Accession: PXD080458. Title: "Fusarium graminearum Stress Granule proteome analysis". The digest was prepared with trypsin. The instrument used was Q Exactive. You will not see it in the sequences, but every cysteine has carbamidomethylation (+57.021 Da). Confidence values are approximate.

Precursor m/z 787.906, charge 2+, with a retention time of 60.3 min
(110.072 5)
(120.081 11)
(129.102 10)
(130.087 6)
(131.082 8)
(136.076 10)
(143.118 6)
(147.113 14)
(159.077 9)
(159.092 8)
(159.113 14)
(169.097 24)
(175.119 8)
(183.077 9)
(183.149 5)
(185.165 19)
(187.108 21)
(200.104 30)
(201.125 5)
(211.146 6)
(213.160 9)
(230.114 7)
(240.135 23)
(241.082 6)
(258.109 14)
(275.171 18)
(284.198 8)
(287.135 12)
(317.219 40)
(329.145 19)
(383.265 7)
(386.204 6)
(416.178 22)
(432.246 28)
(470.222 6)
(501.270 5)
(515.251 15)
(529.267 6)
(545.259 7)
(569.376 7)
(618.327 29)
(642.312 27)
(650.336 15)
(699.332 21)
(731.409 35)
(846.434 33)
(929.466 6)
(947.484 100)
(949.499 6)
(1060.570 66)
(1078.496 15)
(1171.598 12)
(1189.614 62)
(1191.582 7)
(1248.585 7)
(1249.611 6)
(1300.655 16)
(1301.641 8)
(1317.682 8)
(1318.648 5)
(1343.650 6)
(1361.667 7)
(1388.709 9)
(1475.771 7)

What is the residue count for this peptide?
Residues: 14.

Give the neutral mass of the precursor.
M = (m/z − 1.00728) × 2 = 1573.797 Da.

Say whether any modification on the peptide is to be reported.
No modifications to list.

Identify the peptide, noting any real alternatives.
VSAQEITDLWDGLK
Confidence: 99%

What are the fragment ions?
- 129.10: y1-18
- 130.09: y1-17
- 131.08: internal SA-28
- 147.11: y1
- 159.08: internal SA
- 159.09: Imm-W
- 159.11: a2
- 169.10: b2-18
- 187.11: b2
- 200.10: internal AQ
- 230.11: internal QE-28
- 240.14: b3-18
- 258.11: internal QE
- 287.14: internal SAQ
- 317.22: y3
- 329.15: internal AQE
- 386.20: b4
- 416.18: internal SAQE
- 432.25: y4
- 515.25: b5
- 618.33: y5
- 650.34: y11-18^2+
- 731.41: y6
- 846.43: y7
- 929.47: y8-18
- 947.48: y8
- 1060.57: y9
- 1171.60: y10-18
- 1189.61: y10
- 1300.66: y11-17
- 1317.68: y11
- 1388.71: y12

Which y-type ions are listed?
y1, y3, y4, y5, y6, y7, y8, y9, y10, y11 and y12.

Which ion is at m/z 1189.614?
The signal at m/z 1189.614 is annotated y10: the last 10 residues (EITDLWDGLK), charge 1+.

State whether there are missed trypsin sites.
There are none.